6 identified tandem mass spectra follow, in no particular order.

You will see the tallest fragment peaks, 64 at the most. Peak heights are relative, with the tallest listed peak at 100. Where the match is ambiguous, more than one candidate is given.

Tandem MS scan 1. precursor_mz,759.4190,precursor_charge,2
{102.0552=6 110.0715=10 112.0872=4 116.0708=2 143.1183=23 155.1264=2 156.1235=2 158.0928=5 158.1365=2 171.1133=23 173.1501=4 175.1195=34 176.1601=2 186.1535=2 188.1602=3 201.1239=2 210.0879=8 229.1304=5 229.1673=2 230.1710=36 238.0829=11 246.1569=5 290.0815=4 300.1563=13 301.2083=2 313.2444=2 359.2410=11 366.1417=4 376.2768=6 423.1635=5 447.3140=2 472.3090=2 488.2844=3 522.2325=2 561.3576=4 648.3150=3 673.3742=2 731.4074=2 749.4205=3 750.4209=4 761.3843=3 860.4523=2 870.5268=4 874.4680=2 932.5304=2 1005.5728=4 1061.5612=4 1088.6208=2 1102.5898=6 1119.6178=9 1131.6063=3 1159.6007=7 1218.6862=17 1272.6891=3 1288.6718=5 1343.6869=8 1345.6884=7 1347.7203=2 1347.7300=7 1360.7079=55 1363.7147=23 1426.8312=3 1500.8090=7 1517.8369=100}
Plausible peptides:
#1 GLEVNK(+229.16)C(+57.02)EIAR | very strong
Calculated monoisotopic mass: 1516.8235 Da
Mass error: -0.0 ppm
Bonds covered: 9 of 10
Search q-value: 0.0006
Measured neutral mass: 1516.823 Da
Labelled peaks:
m/z 102.0552: imm(E)
m/z 112.0872: imm(R-NH3)
m/z 143.1183: a2+
m/z 158.0928: y1-NH3+
m/z 171.1133: b2+
m/z 175.1195: y1+
m/z 229.1304: y2-NH3+
m/z 230.1710: intact tag
m/z 246.1569: y2+
m/z 300.1563: b3+
m/z 359.2410: y3+
m/z 488.2844: y4+
m/z 648.3150: y5+
m/z 731.4074: int(VNK(+229.16)C(+57.02))
m/z 750.4209: precursor-H2O++
m/z 761.3843: int(NK(+229.16)C(+57.02)E)
m/z 870.5268: b6+
m/z 1005.5728: y6+
m/z 1102.5898: y7-NH3+
m/z 1119.6178: y7+
m/z 1131.6063: a8+
m/z 1159.6007: b8+
m/z 1218.6862: y8+
m/z 1272.6891: b9+
m/z 1347.7300: y9+
m/z 1517.8369: precursor+

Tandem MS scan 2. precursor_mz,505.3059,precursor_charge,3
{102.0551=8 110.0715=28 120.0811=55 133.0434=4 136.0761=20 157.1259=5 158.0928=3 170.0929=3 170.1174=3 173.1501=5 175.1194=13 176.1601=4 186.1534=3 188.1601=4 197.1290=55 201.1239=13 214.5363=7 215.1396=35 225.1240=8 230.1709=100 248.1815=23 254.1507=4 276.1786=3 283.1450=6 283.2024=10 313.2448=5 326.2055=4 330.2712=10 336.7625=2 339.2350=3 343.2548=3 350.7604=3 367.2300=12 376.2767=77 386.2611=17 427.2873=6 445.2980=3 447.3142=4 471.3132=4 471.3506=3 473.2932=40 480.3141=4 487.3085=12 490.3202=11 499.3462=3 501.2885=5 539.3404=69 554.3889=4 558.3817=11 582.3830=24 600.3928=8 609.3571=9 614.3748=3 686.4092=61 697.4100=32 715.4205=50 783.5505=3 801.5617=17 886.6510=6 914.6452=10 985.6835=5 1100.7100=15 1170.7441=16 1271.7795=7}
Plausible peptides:
#1 EIK(+229.16)DIFYK(+229.16) | very strong
Calculated monoisotopic mass: 1512.8958 Da
Mass error: +0.1 ppm
Bonds covered: 6 of 7
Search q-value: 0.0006
Measured neutral mass: 1512.896 Da
Labelled peaks:
m/z 102.0551: a1+
m/z 120.0811: imm(F)
m/z 136.0761: imm(Y)
m/z 215.1396: a2+
m/z 225.1240: b2-H2O+
m/z 230.1709: intact tag
m/z 376.2767: y1+
m/z 445.2980: int(K(+229.16)D-CO)
m/z 471.3506: int(IK(+229.16))
m/z 473.2932: int(K(+229.16)D)
m/z 539.3404: y2+
m/z 582.3830: b3-H2O+
m/z 600.3928: b3+
m/z 686.4092: y3+
m/z 697.4100: b4-H2O+
m/z 715.4205: b4+
m/z 1271.7795: y6+

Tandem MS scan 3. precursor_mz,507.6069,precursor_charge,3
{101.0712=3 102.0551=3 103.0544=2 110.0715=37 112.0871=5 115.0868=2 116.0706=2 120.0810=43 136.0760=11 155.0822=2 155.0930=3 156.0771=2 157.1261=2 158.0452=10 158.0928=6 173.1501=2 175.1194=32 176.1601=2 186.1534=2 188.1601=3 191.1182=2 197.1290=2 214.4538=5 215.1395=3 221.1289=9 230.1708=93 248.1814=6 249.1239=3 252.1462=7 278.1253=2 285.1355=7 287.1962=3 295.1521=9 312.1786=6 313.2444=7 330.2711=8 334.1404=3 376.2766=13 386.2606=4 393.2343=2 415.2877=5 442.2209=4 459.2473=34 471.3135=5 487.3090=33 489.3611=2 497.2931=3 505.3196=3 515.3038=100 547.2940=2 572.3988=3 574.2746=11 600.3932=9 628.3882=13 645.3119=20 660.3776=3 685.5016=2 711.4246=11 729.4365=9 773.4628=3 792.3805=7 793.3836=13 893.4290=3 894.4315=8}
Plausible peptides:
#1 (+229.16)-GK(+100.02)ITFADFHR | strong
Calculated monoisotopic mass: 1519.7986 Da
Mass error: +0.2 ppm
Bonds covered: 8 of 9
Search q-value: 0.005
Measured neutral mass: 1519.799 Da
Labelled peaks:
m/z 110.0715: imm(H)
m/z 112.0871: imm(R-NH3)
m/z 120.0810: imm(F)
m/z 158.0928: y1-NH3+
m/z 175.1194: y1+
m/z 197.1290: int(IT-H2O)
m/z 215.1395: int(IT)
m/z 221.1289: int(TF-CO)
m/z 230.1708: intact tag
m/z 249.1239: int(TF)
m/z 285.1355: int(FH)
m/z 295.1521: y2-NH3+
m/z 312.1786: y2+
m/z 334.1404: int(FAD)
m/z 442.2209: y3-NH3+
m/z 459.2473: y3+
m/z 487.3090: a2+
m/z 497.2931: b2-H2O+
m/z 515.3038: b2+
m/z 574.2746: y4+
m/z 600.3932: a3+
m/z 628.3882: b3+
m/z 645.3119: y5+
m/z 711.4246: b4-H2O+
m/z 729.4365: b4+
m/z 792.3805: y6+
m/z 893.4290: y7+

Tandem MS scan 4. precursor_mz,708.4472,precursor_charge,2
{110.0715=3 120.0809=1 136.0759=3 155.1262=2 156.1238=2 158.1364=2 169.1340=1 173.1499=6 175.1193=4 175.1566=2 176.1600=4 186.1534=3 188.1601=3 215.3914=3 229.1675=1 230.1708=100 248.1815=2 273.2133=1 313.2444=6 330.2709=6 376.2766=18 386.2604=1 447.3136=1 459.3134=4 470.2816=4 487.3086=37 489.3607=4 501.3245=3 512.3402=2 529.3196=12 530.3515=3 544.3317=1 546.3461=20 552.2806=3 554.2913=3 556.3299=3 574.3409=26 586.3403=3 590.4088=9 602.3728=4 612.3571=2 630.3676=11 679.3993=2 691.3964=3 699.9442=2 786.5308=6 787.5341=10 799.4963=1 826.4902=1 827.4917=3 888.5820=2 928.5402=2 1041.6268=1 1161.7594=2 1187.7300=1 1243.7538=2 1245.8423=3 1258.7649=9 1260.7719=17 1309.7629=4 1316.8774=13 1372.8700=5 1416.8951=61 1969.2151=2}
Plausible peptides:
#1 (+229.16)-AK(+100.02)TPVTLK(+229.16) | strong
Calculated monoisotopic mass: 1414.8801 Da
Mass error: -0.2 ppm
Bonds covered: 5 of 7
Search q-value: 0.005
Measured neutral mass: 1414.880 Da
Labelled peaks:
m/z 230.1708: intact tag
m/z 273.2133: a1+
m/z 376.2766: y1+
m/z 489.3607: y2+
m/z 501.3245: a2+
m/z 529.3196: b2+
m/z 590.4088: y3+
m/z 602.3728: a3+
m/z 612.3571: b3-H2O+
m/z 630.3676: b3+
m/z 786.5308: y5+
m/z 826.4902: b5+

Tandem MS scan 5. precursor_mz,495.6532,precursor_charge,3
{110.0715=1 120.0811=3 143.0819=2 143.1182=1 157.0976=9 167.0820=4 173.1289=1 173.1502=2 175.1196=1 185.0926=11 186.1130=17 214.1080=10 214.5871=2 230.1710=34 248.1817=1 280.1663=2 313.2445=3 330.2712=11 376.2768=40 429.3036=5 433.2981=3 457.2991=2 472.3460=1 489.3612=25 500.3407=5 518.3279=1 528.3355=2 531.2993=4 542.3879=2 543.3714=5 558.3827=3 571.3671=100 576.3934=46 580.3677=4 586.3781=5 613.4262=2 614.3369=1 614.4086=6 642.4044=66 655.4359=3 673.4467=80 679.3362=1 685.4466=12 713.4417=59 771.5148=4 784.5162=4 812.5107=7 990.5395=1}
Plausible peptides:
#1 (+229.16)-IK(+100.02)AAVPSIK(+229.16) | strong
Calculated monoisotopic mass: 1483.9380 Da
Mass error: -0.1 ppm
Bonds covered: 7 of 8
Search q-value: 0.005
Measured neutral mass: 1483.938 Da
Labelled peaks:
m/z 143.0819: int(AA)
m/z 157.0976: int(PS-CO)
m/z 167.0820: int(PS-H2O)
m/z 185.0926: int(PS)
m/z 230.1710: intact tag
m/z 376.2768: y1+
m/z 489.3612: y2+
m/z 543.3714: a2+
m/z 558.3827: y3-H2O+
m/z 571.3671: b2+
m/z 576.3934: y3+
m/z 614.4086: a3+
m/z 642.4044: b3+
m/z 655.4359: y4-H2O+
m/z 673.4467: y4+
m/z 685.4466: a4+
m/z 713.4417: b4+
m/z 784.5162: a5+
m/z 812.5107: b5+

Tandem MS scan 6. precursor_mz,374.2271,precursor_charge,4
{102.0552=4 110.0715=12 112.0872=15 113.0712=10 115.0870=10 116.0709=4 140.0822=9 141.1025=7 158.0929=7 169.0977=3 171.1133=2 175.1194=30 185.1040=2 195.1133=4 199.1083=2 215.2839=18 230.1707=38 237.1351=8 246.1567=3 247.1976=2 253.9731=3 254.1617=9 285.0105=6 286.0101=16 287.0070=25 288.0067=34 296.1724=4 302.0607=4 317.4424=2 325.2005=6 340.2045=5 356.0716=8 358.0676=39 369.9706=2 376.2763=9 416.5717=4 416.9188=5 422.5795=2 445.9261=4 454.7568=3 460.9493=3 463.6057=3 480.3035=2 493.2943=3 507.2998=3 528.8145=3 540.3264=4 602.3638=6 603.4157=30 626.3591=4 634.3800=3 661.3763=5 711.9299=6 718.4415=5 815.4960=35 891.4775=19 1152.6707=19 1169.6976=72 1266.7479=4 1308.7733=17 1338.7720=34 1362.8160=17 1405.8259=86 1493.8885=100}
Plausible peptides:
#1 APRPTRPDK(+229.16)AR | very strong
Calculated monoisotopic mass: 1492.8789 Da
Mass error: +0.2 ppm
Bonds covered: 8 of 10
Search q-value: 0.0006
Measured neutral mass: 1492.879 Da
Labelled peaks:
m/z 112.0872: imm(R-NH3)
m/z 141.1025: a2+
m/z 158.0929: y1-NH3+
m/z 169.0977: b2+
m/z 171.1133: int(PT-CO)
m/z 175.1194: y1+
m/z 199.1083: int(PT)
m/z 230.1707: intact tag
m/z 246.1567: y2+
m/z 254.1617: int(PR)
m/z 325.2005: b3+
m/z 340.2045: b6++
m/z 369.9706: precursor-NH3++++
m/z 416.9188: b9+++
m/z 603.4157: y3+
m/z 711.9299: y10++
m/z 718.4415: y4+
m/z 815.4960: y5+
m/z 891.4775: b8+
m/z 1152.6707: y8-NH3+
m/z 1169.6976: y8+
m/z 1308.7733: y9-NH3+
m/z 1405.8259: y10-NH3+
m/z 1493.8885: precursor+

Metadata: The origin of the sample is Homo sapiens. Protease used: trypsin. Run on Q Exactive HF-X. Fragments with a clear isotope pattern were recalculated as singly charged ions.